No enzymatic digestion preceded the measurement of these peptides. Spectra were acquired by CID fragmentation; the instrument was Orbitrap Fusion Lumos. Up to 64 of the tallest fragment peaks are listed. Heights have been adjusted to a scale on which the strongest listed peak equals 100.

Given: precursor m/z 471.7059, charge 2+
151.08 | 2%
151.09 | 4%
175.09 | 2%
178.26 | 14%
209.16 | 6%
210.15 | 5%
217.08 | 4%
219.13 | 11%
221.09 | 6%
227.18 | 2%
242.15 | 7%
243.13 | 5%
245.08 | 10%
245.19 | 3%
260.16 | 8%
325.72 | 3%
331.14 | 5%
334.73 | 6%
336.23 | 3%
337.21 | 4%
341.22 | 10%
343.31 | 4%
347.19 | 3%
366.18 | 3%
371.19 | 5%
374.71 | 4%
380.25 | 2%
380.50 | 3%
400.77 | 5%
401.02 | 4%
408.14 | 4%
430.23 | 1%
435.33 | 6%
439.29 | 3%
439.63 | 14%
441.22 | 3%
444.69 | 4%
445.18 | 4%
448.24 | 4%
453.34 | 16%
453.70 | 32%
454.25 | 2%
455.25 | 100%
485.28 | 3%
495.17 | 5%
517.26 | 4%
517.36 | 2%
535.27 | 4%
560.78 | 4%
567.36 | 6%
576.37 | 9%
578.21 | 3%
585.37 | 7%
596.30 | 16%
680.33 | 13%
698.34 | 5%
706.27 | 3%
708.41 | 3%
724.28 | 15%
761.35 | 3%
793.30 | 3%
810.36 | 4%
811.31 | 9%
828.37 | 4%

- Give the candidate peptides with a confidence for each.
  * DEYSTQSL	high

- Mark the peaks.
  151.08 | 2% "n/a"
151.09 | 4% "n/a"
175.09 | 2% "n/a"
178.26 | 14% "n/a"
209.16 | 6% "n/a"
210.15 | 5% "n/a"
217.08 | 4% "a2"
219.13 | 11% "y2"
221.09 | 6% "n/a"
227.18 | 2% "n/a"
242.15 | 7% "n/a"
243.13 | 5% "n/a"
245.08 | 10% "b2"
245.19 | 3% "n/a"
260.16 | 8% "n/a"
325.72 | 3% "n/a"
331.14 | 5% "n/a"
334.73 | 6% "n/a"
336.23 | 3% "n/a"
337.21 | 4% "n/a"
341.22 | 10% "n/a"
343.31 | 4% "n/a"
347.19 | 3% "y3"
366.18 | 3% "n/a"
371.19 | 5% "n/a"
374.71 | 4% "n/a"
380.25 | 2% "n/a"
380.50 | 3% "n/a"
400.77 | 5% "n/a"
401.02 | 4% "n/a"
408.14 | 4% "b3"
430.23 | 1% "y4-H2O"
435.33 | 6% "n/a"
439.29 | 3% "n/a"
439.63 | 14% "n/a"
441.22 | 3% "n/a"
444.69 | 4% "n/a"
445.18 | 4% "n/a"
448.24 | 4% "y4"
453.34 | 16% "n/a"
453.70 | 32% "n/a"
454.25 | 2% "n/a"
455.25 | 100% "n/a"
485.28 | 3% "n/a"
495.17 | 5% "b4"
517.26 | 4% "y5-H2O"
517.36 | 2% "n/a"
535.27 | 4% "y5"
560.78 | 4% "n/a"
567.36 | 6% "n/a"
576.37 | 9% "n/a"
578.21 | 3% "b5-H2O"
585.37 | 7% "n/a"
596.30 | 16% "n/a"
680.33 | 13% "y6-H2O"
698.34 | 5% "y6"
706.27 | 3% "b6-H2O"
708.41 | 3% "n/a"
724.28 | 15% "b6"
761.35 | 3% "n/a"
793.30 | 3% "b7-H2O"
810.36 | 4% "n/a"
811.31 | 9% "b7"
828.37 | 4% "n/a"

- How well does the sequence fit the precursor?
  Calculation gives m/z 471.7062, hence an error of -0.6 ppm.

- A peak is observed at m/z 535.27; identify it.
  m/z 535.27 is assigned as y5, that is, the last 5 residues (STQSL), charge 1+.

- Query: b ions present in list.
  b2, b3, b4, b6 and b7.